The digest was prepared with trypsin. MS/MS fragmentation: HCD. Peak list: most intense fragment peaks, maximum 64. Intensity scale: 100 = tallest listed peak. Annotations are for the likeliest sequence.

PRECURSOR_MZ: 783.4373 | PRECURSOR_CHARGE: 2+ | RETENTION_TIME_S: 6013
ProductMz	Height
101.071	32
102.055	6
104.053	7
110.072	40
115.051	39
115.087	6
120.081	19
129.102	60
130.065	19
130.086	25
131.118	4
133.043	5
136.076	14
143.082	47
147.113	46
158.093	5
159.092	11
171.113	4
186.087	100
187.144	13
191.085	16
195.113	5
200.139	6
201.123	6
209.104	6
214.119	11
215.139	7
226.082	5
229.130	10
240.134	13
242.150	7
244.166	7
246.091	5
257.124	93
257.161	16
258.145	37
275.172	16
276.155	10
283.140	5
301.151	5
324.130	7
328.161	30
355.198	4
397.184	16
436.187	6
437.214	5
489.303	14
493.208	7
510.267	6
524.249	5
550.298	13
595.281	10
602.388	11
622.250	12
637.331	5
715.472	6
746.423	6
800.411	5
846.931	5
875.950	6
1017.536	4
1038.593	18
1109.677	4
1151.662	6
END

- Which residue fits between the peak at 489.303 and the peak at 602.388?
  That is a gap of 113.085, so it matches leucine or isoleucine (L/I) (residue mass 113.084).

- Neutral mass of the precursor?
  Using (m/z − 1.00728) × 2, the mass is 1564.860 Da.

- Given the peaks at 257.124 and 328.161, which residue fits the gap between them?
  Difference 71.037, in line with alanine (A) (residue mass 71.037).

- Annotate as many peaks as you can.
  147.113	y1+
275.172	y2+
489.303	y4+
602.388	y5+
715.472	y6+
1038.593	y9+
115.051	b1+
186.087	b2+
257.124	b3+
328.161	b4+
129.102	y1-H2O+
130.086	y1-NH3+
257.161	y2-H2O+
258.145	y2-NH3+
397.184	b5-H2O+
510.267	b6-H2O+
158.093	a2+
229.130	a3+
115.087	internal AA-CO
143.082	internal AA
171.113	internal LG
187.144	internal LT-CO
201.123	internal SL
214.119	internal AAA
215.139	internal LT
242.150	internal LQ
301.151	internal AAAS
324.130	internal GEH
437.214	internal LGEH
101.071	imm Q
102.055	imm E
110.072	imm H

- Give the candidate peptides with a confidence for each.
  [Carbamyl]-AAAASLGEHILTLQK
Reliability: highly likely, 90%

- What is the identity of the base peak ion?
  m/z: 186.087 | Ion: b2+ | Description: the first 2 residues (AA), charge 1+

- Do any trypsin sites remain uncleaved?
  None present.

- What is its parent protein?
  Aminopeptidase NAALADL1 (Naaladl1, Q7M758), residues 635 to 649.

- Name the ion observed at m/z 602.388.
  m/z 602.388 = y5+; the last 5 residues (LTLQK), charge 1+.